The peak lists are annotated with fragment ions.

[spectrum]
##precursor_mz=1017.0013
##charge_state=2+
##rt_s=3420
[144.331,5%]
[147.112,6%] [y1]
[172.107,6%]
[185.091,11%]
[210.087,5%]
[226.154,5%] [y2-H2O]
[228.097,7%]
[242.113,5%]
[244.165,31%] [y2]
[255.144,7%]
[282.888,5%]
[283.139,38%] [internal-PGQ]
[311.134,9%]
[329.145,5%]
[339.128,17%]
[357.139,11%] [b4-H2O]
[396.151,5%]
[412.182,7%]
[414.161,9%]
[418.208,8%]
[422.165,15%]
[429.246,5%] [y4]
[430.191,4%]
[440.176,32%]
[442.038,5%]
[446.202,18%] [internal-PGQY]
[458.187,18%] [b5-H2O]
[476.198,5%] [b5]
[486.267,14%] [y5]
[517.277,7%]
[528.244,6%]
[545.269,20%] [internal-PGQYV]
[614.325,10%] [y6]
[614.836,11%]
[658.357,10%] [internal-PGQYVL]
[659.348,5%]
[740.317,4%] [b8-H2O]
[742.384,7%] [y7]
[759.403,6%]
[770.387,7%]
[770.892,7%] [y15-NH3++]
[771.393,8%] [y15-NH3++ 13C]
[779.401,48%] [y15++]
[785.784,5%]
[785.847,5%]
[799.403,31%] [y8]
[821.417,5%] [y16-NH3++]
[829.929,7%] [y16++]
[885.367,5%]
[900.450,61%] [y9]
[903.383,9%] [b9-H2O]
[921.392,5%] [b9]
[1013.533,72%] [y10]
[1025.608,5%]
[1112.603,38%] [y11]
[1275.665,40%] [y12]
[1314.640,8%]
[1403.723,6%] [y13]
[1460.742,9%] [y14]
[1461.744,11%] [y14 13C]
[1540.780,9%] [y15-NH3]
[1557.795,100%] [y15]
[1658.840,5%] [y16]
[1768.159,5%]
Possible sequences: {"ESGTTPGQYVLTGQQGGQPK": "99%"}
PTMs: none
Elemental formula: C86H137N25O32
Theoretical neutral mass: 2031.9861 Da
Mass error: +0.9 ppm
Explained intensity: 74%
Backbone bonds with an ion: 15 of 19
From protein: SHC-transforming protein 1 (SHC1, A0A671WEU5)
Location: 500-519
Taxon: Sparus aurata
Observed mass: 2031.988 Da

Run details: Sample source (organism): Sparus aurata. Sample conditions: material: skin mucus; treatment: hypoxia. The protein sample was treated with trypsin for digestion. The instrument in this experiment was Q Exactive.